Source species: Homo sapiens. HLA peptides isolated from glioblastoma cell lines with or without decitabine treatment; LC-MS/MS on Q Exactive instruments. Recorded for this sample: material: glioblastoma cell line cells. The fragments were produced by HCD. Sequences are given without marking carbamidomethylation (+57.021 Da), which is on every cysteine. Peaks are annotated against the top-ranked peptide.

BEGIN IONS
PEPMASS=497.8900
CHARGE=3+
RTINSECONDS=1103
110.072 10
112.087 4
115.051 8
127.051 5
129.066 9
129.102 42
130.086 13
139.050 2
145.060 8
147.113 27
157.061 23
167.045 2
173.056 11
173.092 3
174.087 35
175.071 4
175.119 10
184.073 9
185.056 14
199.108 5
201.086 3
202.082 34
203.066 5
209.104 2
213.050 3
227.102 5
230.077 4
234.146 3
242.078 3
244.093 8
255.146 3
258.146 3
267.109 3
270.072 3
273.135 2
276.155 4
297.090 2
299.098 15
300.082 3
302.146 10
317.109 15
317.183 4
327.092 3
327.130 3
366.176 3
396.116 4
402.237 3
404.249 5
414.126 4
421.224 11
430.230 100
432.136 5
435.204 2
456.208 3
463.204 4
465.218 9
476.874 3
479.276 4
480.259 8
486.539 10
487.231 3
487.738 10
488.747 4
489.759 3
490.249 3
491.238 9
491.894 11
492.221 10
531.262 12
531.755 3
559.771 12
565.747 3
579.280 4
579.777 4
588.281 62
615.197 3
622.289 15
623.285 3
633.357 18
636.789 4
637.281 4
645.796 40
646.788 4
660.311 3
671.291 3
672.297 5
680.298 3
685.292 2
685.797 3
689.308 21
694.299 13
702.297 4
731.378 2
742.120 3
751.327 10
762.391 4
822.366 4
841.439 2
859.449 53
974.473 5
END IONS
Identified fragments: y1+ +K = 147.113 | y2+ +E = 276.155 | y3+ +K = 404.249 | y5+ +TQ = 633.357 | y5++ = 317.183 | y6+ +E = 762.391 | y7+ +P = 859.449 | y7++ = 430.230 | y8+ +D = 974.473 | y8++ = 487.738 | y9++ +S = 531.262 | y10++ +G = 559.771 | y11++ +G = 588.281 | y12++ +D = 645.796 | y13++ +S = 689.308 | b2+ +NS = 202.082 | b3+ +D = 317.109 | y1-H2O+ = 129.102 | y1-NH3+ = 130.086 | y2-H2O+ = 258.146 | y7-H2O+ = 841.439 | y7-H2O++ = 421.224 | y11-H2O++ = 579.280 | y11-NH3++ = 579.777 | y12-H2O++ = 636.789 | y12-NH3++ = 637.281 | y13-H2O++ = 680.298 | b2-H2O+ = 184.073 | b2-NH3+ = 185.056 | b3-H2O+ = 299.098 | b3-NH3+ = 300.082 | b5-NH3+ = 414.126 | b7-H2O+ = 615.197 | a2+ = 174.087 | precursor-H2O+++ = 491.894 | precursor-NH3+++ = 492.221 | internal GG = 115.051 | internal GS-H2O = 127.051 | internal GS = 145.060 | internal DG = 173.056 | internal SD-CO = 175.071 | internal PE-CO = 199.108 | internal SD = 203.066 | internal PE = 227.102 | internal DGG = 230.077 | internal PETQ = 456.208
Assignment: NSDGGSDPETQKEK, 99%
Mods: none | Mass error: -0.2 ppm | Intensity explained: 71% | Protein's organism: Homo sapiens | Observed mass: 1490.648 Da | Order not fixed by the main ion series: T10-Q11